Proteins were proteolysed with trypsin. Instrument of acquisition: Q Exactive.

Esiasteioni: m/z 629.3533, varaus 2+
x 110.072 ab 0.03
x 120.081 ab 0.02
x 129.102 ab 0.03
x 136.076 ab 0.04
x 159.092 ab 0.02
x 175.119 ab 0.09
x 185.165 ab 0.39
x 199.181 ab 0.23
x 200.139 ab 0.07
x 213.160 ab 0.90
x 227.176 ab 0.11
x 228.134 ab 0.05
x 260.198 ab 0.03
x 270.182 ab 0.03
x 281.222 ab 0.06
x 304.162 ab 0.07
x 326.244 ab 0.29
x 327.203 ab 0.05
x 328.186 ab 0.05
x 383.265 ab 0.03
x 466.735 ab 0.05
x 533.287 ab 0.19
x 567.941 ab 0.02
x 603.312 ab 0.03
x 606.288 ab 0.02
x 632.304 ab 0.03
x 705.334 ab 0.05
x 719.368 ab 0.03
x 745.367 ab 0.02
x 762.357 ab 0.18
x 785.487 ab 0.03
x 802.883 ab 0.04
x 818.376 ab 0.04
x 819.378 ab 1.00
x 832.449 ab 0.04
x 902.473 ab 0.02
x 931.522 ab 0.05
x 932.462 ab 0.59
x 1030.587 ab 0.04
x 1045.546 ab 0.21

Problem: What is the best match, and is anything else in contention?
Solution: VLIIGGGDGGMLR (confidence 99%)

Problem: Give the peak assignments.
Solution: 175.119 -> y1, 185.165 -> a2, 199.181 -> internal LI-CO, 213.160 -> b2, 227.176 -> internal LI, 228.134 -> internal IGG, 326.244 -> b3, 466.735 -> y10²⁺, 533.287 -> y5, 705.334 -> y7, 762.357 -> y8, 819.378 -> y9, 932.462 -> y10, 1045.546 -> y11

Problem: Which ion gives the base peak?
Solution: It is y9 at m/z 819.378: the last 9 residues (GGGDGGMLR), charge 1+.

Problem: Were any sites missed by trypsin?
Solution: There are none.

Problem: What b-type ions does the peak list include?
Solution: b2 and b3.

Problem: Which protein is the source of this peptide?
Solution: Polyamine aminopropyltransferase (speE, Q7N892), residues 81 to 93.